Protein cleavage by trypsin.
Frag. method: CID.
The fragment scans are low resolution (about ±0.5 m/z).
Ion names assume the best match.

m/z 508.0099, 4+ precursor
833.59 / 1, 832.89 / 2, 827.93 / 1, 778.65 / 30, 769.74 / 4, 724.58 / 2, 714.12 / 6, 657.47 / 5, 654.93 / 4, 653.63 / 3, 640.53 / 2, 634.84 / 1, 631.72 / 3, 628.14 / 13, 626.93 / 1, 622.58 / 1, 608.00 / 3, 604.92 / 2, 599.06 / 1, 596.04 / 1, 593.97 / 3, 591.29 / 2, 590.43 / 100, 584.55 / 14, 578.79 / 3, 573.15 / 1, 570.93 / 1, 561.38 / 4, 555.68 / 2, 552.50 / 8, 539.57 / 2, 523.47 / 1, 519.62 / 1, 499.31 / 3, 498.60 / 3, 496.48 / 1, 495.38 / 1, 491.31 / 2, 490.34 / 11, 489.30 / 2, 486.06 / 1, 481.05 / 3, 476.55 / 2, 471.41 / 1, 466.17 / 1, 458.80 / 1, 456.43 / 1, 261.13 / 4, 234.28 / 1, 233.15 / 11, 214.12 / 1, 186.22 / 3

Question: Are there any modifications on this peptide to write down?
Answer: Yep: a heavy SILAC label on R17.

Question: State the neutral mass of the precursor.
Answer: The calculation (m/z − 1.00728) × 4 returns 2028.010 Da.

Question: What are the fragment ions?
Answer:
* 490.34 = y4
* 561.38 = y5 +A
* 608.00 = y10(2+)
* 657.47 = y11(2+) +V
* 714.12 = y12(2+) +I
* 778.65 = y13(2+) +E
* 552.50 = y14(3+) +V
* 590.43 = y15(3+) +N
* 628.14 = y16(3+) +I
* 261.13 = b2 +FI
* 653.63 = b11(2+)
* 584.55 = y15-H2O(3+)
* 233.15 = a2
* 491.31 = y4 13C

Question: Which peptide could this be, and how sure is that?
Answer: FINVEIVHTHDYASFAR[Label:13C(6)15N(4)]
Estimated probability: 99%
Close rivals: n/a

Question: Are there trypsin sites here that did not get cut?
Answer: No, none.

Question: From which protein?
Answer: Bifunctional autolysin (atl, P0C5Z8), residues 319 to 335; it is shared, with other genes numbering 17.

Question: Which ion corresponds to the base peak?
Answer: Peak m/z 590.43 -> y15(3+): the last 15 residues (NVEIVHTHDYASFAR), charge 3+.

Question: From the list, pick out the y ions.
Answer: y4, y5, y10, y11, y12, y13, y14, y15 and y16.